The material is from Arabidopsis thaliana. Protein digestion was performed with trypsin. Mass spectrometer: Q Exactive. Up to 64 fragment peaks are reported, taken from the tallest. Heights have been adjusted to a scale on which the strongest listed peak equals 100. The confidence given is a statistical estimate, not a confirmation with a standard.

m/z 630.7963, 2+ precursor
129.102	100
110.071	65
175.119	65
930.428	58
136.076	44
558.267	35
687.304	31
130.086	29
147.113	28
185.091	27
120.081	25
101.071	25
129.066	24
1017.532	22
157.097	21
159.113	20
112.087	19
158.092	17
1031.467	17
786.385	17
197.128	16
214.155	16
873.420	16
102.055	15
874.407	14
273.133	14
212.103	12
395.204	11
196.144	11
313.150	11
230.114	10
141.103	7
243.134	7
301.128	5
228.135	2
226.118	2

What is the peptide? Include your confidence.
* GATTGSVEYGYR, probability 99%

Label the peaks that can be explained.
[(175.12, "y1"), (395.20, "y3"), (558.27, "y4"), (687.30, "y5"), (786.39, "y6"), (873.42, "y7"), (930.43, "y8"), (1031.47, "y9"), (129.07, "b2"), (230.11, "b3"), (158.09, "y1-NH3"), (212.10, "b3-H2O"), (313.15, "b4-H2O"), (101.07, "a2"), (102.06, "immonium E"), (112.09, "immonium R-NH3"), (136.08, "immonium Y")]